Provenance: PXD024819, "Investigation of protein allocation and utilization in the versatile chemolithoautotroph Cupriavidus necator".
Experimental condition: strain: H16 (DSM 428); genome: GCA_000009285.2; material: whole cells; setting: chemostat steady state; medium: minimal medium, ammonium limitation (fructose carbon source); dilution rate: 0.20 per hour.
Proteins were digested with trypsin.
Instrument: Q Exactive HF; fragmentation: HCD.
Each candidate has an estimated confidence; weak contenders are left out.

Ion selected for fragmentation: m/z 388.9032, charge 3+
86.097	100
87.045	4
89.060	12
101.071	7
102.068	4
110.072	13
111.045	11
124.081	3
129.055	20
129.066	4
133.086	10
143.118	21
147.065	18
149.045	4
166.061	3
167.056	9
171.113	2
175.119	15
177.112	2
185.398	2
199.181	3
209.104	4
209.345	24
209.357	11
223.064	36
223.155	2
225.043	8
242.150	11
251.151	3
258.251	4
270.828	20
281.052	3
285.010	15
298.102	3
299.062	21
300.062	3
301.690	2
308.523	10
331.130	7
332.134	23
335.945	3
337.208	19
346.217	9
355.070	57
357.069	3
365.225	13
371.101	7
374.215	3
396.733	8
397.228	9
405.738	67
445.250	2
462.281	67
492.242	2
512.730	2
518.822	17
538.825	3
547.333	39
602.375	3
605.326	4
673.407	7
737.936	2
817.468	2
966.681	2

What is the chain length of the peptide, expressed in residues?
The peptide has 11 residues.

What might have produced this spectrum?
#1 AGIIHATIGRR (0.99)

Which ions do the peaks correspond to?
- y1+, 175.119
- y5+, 602.375
- y5++, 301.690
- y6+, 673.407
- y6++, 337.208
- y7++, 405.738
- y8++, 462.281
- y8+++, 308.523
- y9++, 518.822
- y9+++, 346.217
- y10++, 547.333
- y10+++, 365.225
- b2+, 129.066
- b3+, 242.150
- y7-H2O++, 396.733
- y7-NH3++, 397.228
- y10-NH3++, 538.825
- a2+, 101.071
- int GI-CO, 143.118
- int GI, 171.113
- int HA, 209.104
- int IH-CO, 223.155
- int IH, 251.151
- imm L/I, 86.097
- imm H, 110.072